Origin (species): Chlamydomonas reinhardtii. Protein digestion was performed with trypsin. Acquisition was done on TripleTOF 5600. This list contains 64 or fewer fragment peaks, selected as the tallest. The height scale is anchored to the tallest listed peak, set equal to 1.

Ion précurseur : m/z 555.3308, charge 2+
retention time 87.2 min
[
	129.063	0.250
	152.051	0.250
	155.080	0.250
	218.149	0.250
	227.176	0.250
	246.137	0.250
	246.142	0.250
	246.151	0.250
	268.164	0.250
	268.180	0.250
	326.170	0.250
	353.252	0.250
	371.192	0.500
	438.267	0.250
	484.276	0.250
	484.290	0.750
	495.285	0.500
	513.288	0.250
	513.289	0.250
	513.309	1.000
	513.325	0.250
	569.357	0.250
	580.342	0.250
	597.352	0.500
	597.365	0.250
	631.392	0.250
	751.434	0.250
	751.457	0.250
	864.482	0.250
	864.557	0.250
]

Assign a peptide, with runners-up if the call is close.
IQELLPGILN
Estimated confidence: 98%

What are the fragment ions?
y2+ 246.142, int LPG 268.164, b3+ 371.192, b4+ 484.276, y5+ 513.309, b5-NH3+ 580.342, b5+ 597.365, b7+ 751.434